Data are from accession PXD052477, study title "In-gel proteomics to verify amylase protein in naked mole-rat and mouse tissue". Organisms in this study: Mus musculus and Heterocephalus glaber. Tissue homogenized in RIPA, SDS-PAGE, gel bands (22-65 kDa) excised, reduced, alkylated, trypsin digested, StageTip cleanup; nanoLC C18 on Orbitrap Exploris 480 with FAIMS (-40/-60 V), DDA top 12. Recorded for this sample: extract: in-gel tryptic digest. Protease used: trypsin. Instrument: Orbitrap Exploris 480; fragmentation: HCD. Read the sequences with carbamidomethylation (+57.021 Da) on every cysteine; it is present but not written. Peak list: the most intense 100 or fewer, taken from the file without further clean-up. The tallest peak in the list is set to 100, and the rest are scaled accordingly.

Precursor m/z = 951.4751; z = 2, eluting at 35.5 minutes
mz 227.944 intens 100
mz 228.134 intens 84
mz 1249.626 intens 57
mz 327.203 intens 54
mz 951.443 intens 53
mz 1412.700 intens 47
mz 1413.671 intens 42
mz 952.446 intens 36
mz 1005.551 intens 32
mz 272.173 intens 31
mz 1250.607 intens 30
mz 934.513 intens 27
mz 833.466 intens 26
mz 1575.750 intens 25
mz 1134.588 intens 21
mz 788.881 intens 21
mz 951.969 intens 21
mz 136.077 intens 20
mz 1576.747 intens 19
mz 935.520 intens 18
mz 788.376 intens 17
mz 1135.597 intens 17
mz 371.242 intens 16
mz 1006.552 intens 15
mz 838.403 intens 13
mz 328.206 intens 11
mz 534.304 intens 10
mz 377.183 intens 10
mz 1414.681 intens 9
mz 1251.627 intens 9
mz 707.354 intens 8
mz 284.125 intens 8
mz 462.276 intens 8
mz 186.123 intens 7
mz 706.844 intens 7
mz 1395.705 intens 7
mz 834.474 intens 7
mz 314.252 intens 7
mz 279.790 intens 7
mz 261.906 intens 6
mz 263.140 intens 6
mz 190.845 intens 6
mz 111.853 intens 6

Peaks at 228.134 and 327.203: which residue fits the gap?
The gap equals 99.069 and corresponds to valine (V), which has a residue mass of 99.068.

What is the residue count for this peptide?
16 residues in total.

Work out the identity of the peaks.
272.173 y2 +PR, 371.242 y3 +V, 534.304 y4 +Y, 833.466 y7 +GNK, 934.513 y8 +T, 1005.551 y9 +A, 1134.588 y10 +E, 1249.626 y11 +N(deam), 1412.700 y12 +Y, 706.844 y12^2, 1575.750 y13 +Y, 788.376 y13^2, 228.134 b2 +IN, 327.203 b3 +V, 263.140 int VY, 377.183 int NVY, 136.077 imm. Y, 328.206 b3 13C, 788.881 y13^2 13C, 834.474 y7 13C, 935.520 y8 13C, 1006.552 y9 13C, 1135.597 y10 13C, 1576.747 y13 13C

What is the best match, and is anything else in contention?
INVYYN(deam)EATGNKYVPR
Probability correct: 99%

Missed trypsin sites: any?
Missed cleavage count: 1; located after K12.

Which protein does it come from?
Tubulin beta-2B chain (Tubb2b, Q9CWF2, Mus musculus), residues 47 to 62 (not unique: other genes encoding it, 2).

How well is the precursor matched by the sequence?
Against the calculated m/z of 951.4732, the error is +2.0 ppm.

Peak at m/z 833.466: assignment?
m/z 833.466 is due to y7, that is, the last 7 residues (GNKYVPR), charge 1+.